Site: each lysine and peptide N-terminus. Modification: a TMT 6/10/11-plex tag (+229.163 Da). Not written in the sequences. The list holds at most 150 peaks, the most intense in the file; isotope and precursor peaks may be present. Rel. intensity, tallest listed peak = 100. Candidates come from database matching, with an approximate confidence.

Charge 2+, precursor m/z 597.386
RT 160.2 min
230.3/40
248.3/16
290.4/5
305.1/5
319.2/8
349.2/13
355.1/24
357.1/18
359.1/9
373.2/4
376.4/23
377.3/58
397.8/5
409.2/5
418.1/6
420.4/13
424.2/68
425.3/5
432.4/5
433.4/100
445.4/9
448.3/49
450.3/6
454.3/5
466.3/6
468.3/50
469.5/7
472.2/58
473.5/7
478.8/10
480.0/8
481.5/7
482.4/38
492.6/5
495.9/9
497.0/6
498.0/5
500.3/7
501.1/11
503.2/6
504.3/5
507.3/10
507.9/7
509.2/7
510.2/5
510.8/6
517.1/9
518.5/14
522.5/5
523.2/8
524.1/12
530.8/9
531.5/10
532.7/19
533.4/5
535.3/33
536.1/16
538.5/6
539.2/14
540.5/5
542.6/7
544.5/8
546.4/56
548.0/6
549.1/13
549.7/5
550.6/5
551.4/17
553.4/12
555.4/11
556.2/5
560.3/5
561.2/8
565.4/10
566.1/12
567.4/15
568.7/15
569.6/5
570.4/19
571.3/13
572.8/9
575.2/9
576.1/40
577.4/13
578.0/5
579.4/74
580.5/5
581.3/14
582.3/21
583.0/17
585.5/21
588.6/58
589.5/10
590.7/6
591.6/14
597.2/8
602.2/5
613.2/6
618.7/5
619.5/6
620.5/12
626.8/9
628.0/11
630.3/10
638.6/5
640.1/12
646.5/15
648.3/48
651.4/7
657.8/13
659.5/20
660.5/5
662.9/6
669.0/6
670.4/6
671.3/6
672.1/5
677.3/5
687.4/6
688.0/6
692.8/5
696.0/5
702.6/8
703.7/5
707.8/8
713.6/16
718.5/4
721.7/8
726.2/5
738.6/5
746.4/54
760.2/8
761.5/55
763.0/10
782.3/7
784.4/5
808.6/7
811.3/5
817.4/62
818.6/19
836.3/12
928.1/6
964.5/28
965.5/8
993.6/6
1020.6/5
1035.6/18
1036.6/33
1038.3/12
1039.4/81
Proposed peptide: FASLIGK
Confidence: 99%
Other possibilities: none found
Mods: only the fixed ones | Monoisotopic mass: 1192.7585 Da | Bond coverage: 6 of 6 | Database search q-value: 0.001 | Organism: Mus musculus
Peak identities: 433.4 is y2 | 817.4 is y6 | 377.3 is b1 | 588.6 is parent-H2O++ | 546.4 is y3 | 761.5 is b5 | 746.4 is y5 | 448.3 is b2 | 648.3 is b4 | 535.3 is b3 | 376.4 is y1 | 659.5 is y4 | 349.2 is a1 | 420.4 is a2 | 507.3 is a3 | 630.3 is b4-H2O | 660.5 is y4 M+1

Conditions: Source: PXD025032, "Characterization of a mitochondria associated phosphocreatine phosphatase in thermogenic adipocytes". Species of origin: Mus musculus. Digestion enzyme: trypsin. Acquired on Orbitrap Fusion Lumos with CID. Fragment tolerance: 0.5 m/z.